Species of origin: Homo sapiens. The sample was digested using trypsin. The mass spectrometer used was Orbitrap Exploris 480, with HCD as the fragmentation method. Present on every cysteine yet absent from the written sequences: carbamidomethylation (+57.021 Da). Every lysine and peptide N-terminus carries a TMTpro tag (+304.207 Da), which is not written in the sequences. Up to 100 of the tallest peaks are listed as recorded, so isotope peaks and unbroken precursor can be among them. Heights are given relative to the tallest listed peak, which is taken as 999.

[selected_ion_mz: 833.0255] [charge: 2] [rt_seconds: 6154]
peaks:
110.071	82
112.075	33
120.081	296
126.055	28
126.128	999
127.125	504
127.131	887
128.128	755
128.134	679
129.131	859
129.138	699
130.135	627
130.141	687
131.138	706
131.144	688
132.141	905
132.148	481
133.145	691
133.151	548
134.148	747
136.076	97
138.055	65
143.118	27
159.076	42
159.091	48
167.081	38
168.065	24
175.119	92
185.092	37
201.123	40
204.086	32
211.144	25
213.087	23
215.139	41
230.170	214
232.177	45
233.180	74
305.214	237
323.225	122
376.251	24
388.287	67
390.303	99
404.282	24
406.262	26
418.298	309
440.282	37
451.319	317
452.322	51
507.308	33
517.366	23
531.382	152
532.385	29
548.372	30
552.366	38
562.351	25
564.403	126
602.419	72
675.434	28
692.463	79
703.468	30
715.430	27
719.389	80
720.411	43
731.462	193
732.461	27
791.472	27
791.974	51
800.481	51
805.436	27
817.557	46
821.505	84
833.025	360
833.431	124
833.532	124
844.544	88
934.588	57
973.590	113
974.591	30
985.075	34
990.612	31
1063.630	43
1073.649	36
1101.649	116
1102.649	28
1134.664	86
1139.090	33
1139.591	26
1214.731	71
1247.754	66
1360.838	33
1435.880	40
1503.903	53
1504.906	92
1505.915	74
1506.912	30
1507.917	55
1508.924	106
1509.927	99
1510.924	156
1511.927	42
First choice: LLAELEQLK
Conf.: firm
Chemical formula: C64[13C]14H135N13[15N]4O21
Monoisotopic mass: 1664.0370 Da
Precursor mass error: -0.3 ppm
Intensity explained: 82%
Bonds covered: 8 of 8
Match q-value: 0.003
Protein: Vimentin (VIM, P08670)
Location: 131-139
Species: Homo sapiens
Neutral mass: 1664.036 Da
Peptide ends: one end was not made by the enzyme
Identified fragments:
reporter	126.128
reporter	132.141
reporter	127.131
reporter	129.131
reporter	128.128
reporter	134.148
reporter	131.138
reporter	129.138
reporter	133.145
reporter	131.144
reporter	130.141
reporter	128.134
reporter	130.135
reporter	133.151
reporter	127.125
reporter	132.148
parent++	833.025
y1+	451.319
b1+	418.298
intact tag	305.214
b4+	731.462
b2+	531.382
y2+	564.403
parent++ iso1	833.532
b7+	1101.649
b6+	973.590
a1+	390.303
b5+	844.544
y7+	1134.664
y4+	821.505
y3+	692.463
b3+	602.419
b8+	1214.731
y8+	1247.754
y5+	934.588
y1+ iso1	452.322
y6+	1063.630
a7+	1073.649
a4+	703.468
b6+ iso1	974.591
b2+ iso1	532.385
b7+ iso1	1102.649
y3-NH3+	675.434
b4+ iso1	732.461